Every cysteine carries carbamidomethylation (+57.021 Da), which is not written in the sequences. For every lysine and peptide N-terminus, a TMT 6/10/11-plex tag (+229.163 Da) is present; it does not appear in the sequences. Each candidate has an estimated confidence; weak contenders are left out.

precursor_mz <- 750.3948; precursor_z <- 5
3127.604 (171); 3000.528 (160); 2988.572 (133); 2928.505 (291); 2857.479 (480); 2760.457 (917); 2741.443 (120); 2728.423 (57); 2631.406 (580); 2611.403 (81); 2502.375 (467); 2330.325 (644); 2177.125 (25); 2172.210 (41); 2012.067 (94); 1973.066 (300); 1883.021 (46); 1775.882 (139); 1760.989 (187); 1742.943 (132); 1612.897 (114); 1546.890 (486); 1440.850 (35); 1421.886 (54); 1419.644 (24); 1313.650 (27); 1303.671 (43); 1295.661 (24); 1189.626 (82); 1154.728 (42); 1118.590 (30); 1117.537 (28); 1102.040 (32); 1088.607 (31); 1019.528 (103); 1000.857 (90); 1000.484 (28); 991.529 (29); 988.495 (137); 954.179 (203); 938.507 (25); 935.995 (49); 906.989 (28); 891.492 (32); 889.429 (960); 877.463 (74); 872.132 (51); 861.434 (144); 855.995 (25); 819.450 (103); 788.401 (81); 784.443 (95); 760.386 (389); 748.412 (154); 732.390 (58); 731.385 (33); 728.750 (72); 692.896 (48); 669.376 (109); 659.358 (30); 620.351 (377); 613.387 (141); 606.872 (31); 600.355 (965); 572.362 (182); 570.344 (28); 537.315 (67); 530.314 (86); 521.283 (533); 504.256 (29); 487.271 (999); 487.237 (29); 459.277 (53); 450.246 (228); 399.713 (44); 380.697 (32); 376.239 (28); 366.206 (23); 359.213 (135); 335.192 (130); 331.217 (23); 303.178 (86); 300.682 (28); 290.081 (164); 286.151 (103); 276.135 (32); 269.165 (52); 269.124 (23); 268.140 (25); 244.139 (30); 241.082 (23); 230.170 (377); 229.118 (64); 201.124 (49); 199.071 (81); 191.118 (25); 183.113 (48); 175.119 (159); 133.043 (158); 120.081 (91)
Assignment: EQICEVEEGDKPDVDKAVEAAQVAFQR
Probability: 99%
PTMs: only the fixed ones; Precursor error: -0.5 ppm; Matched intensity: 76%; Backbone bonds with an ion: 23 of 26; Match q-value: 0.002; From protein: Retinaldehyde dehydrogenase 3 (ALDH1A3, P47895); Neutral mass: 3746.938 Da
Peak labels: 120.08: immonium F, 133.04: immonium C(cam), 175.12: y1, 201.12: int EV-CO, 229.12: int EV, 230.17: tag ion, 276.14: int FQ, 286.15: y2-NH3, 290.08: int CE, 303.18: y2, 331.22: a1, 359.21: b1, 450.25: y3, 459.28: a2, 487.27: b2, 504.26: y4-NH3, 521.28: y4, 530.31: int GDK, 570.34: int DKP, 572.36: a3, 600.36: b3, 620.35: y5, 659.36: int EGDK, 731.39: y6-NH3, 732.39: a4, 748.41: y6, 760.39: b4, 784.44: int PDVDK, 819.45: y7, 861.43: a5, 877.46: b17 3+, 889.43: b5, 938.51: y15 2+, 988.50: b6, 1000.86: b21 3+, 1019.53: y9, 1117.54: b7, 1118.59: y10, 1189.63: y11, 1546.89: y12, 1760.99: y14, 1775.88: b11, 1973.07: y16, 2330.33: y17, 2502.38: y19, 2631.41: y20, 2760.46: y21, 2988.57: y23, 3000.53: b21

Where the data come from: Sampled organism(s): Homo sapiens. The study examines early signaling and protein abundance changes during epithelial-mesenchymal transition of human induced pluripotent stem cell-derived retinal pigment epithelium monolayers. EMT was induced by enzymatic dissociation or by co-treatment with TGF-beta and TNF-alpha, and the proteome and phosphoproteome were measured at 1 hour and 12 hours. Ten samples were multiplexed with TMT 10-plex. Sample conditions: strain: hiPSC-derived retinal pigment epithelium (from IMR-90 fibroblast iPSCs); material: cells. Proteins were cut into peptides with trypsin. The instrument used was Q Exactive. The peak lists were processed by MaxQuant, which moves fragments of known charge to their 1+ m/z.